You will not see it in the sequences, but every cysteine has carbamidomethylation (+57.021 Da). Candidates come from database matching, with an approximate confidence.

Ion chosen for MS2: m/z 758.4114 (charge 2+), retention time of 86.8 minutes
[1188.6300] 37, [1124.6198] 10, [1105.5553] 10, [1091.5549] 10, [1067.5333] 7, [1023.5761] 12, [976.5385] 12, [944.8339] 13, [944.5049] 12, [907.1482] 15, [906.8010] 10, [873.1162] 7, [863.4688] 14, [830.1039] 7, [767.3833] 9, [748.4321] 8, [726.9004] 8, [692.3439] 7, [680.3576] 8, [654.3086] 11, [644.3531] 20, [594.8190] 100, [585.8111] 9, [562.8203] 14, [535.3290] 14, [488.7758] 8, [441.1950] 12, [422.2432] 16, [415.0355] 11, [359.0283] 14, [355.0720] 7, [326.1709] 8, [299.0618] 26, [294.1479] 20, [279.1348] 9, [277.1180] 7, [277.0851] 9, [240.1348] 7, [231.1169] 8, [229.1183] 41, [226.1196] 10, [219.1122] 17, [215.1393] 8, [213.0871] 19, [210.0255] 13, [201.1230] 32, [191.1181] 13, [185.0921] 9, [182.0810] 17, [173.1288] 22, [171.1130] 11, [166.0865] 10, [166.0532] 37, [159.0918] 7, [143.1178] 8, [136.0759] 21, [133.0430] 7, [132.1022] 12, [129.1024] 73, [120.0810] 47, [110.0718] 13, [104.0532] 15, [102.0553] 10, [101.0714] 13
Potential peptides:
1. LDVPDLDNVIKKM(ox) (99%)
Modified residues: oxidation on M13 | Elemental formula: C66H114N16O22S | Monoisotopic mass: 1514.8014 Da | Error: +4.5 ppm | Matched intensity: 42% | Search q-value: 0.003 | Measured neutral mass: 1514.808 Da | Peptide ends: one end was not made by the enzyme
Annotated peaks:
ion	m/z
y10²⁺	594.8190
b2	229.1183
y1	166.0532
y10	1188.6300
a2	201.1230
y2	294.1479
y11²⁺	644.3531
y3	422.2432
immonium M	104.0532
y4	535.3290
y7	863.4688
y10-CH4SO²⁺	562.8203
int(PDLD)	441.1950
int(PDLDNV)	654.3086
y1-CH4SO	102.0553
y10-H2O²⁺	585.8111
y8²⁺	488.7758
int(PDL)	326.1709
y6	748.4321
y2-NH3	277.1180

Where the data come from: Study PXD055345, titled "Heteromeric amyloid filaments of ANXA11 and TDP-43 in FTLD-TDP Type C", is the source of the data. The origin of the sample is Homo sapiens. Conditions of this sample: material: prefrontal cortex, sarkosyl-insoluble filament extract; clinical group: FTLD-TDP type C; extract: sarkosyl-insoluble, chymotrypsin digest; fraction: 3. The proteins underwent chymotrypsin digestion. The fragmentation method was HCD, and the measurements were made on Q Exactive Plus.